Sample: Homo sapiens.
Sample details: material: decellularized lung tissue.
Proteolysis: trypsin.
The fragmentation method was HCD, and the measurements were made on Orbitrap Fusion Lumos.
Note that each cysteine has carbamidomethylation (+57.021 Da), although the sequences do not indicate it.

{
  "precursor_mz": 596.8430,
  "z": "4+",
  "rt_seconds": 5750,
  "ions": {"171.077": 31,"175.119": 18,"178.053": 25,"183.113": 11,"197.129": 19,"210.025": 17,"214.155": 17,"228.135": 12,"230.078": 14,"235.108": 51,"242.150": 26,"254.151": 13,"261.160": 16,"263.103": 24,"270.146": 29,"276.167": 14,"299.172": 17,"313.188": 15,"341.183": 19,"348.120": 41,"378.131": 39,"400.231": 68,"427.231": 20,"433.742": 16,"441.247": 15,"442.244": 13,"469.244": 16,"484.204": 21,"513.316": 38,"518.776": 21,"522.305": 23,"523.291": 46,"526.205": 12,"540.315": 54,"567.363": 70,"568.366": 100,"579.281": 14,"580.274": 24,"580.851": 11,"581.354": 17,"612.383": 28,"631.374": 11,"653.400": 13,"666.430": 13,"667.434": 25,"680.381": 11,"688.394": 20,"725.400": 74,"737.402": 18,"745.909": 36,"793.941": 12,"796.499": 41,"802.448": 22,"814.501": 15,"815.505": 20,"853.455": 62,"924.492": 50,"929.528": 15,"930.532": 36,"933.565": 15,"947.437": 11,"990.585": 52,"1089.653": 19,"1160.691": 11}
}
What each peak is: 175.119 (y(1)+), 400.231 (y(4)+), 513.316 (y(5)+), 612.383 (y(6)+), 796.499 (y(8)+), 933.565 (y(9)+), 990.585 (y(10)+), 1089.653 (y(11)+), 1160.691 (y(12)+), 580.851 (y(12)++), 631.374 (y(13)++), 688.394 (y(14)++), 745.909 (y(15)++), 802.448 (y(16)++), 242.150 (b(2)+), 540.315 (b(5)+), 653.400 (b(6)+), 737.402 (y(15)-NH3++), 793.941 (y(16)-NH3++), 522.305 (b(5)-H2O+), 523.291 (b(5)-NH3+), 214.155 (a(2)+), 228.135 (internal AVG), 299.172 (internal INA), 313.188 (internal ALQ), 427.231 (internal NALQ)
First choice: QLINALQIN[+0.9840]NTAVGHALVLPAGR
Conf.: strong
Close rivals: QLINALQINN[+0.9840]TAVGHALVLPAGR, very weak
The doubt is over which residue is modified.
Mods: deamidation on N9 | Chemical formula: C105H178N32O31 | Error: +3.9 ppm | Share of listed intensity explained: 39% | Bond coverage: 16 of 22 | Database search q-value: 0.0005 | Species: Homo sapiens | Residues the ladder does not order: Q1-L2, I3-A5, A16-L17, P20-G22